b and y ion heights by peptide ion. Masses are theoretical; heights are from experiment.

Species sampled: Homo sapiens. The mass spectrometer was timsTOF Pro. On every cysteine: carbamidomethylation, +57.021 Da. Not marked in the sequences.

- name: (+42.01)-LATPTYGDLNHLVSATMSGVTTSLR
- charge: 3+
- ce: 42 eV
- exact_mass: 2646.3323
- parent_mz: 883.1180
|MZ|height|assignment|
|:---|:---|:---|
|227.139|62|b2|
|288.203|80|y2|
|328.187|62|b3|
|375.235|35|y3|
|476.250|52|y9 2+|
|476.283|56|y4|
|577.330|44|y5|
|613.296|20|b11 2+|
|655.343|99|y13 2+|
|676.399|77|y6|
|689.350|36|b6|
|711.885|100|y14 2+|
|733.420|72|y7|
|746.372|44|b7|
|762.888|45|b14 2+|
|820.452|45|y8|
|893.978|43|y17 2+|
|951.491|9|y18 2+|
|951.493|33|y9|
|980.002|43|y19 2+|
|1052.541|21|y10|
|1061.533|22|y20 2+|
|1112.057|19|y21 2+|
|1123.578|35|y11|
|1160.584|84|y22 2+|
|1210.610|21|y12|
|1211.108|61|y23 2+|
|1225.585|23|b11|
|1246.626|60|y24 2+|
|1309.678|21|y13|

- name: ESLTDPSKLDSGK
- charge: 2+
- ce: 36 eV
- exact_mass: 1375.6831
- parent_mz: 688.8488
|MZ|height|assignment|
|:---|:---|:---|
|217.082|26|b2|
|291.166|33|y3|
|330.166|21|b3|
|406.193|42|y4|
|431.214|45|b4|
|519.277|29|y5|
|546.241|51|b5|
|643.293|12|b6|
|647.372|21|y6|
|734.404|47|y7|
|831.457|100|y8|
|858.420|17|b8|
|946.484|47|y9|
|971.504|18|b9|
|1047.532|26|y10|
|1086.531|29|b10|
|1160.616|18|y11|
|1230.585|4|b12|
|1247.648|12|y12|

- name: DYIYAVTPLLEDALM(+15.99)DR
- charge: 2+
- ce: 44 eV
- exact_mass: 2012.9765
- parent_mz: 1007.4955
|MZ|height|assignment|
|:---|:---|:---|
|279.098|49|b2|
|392.182|62|b3|
|437.181|45|y3|
|550.265|50|y4|
|555.245|58|b4|
|621.302|34|y5|
|626.282|80|b5|
|725.350|100|b6|
|736.329|51|y6|
|826.398|64|b7|
|865.372|42|y7|
|978.456|37|y8|
|1036.535|18|b9|
|1091.540|43|y9|
|1188.593|47|y10|
|1289.641|20|y11|
|1388.709|8|y12|
|1459.746|8|y13|
|1622.809|17|y14|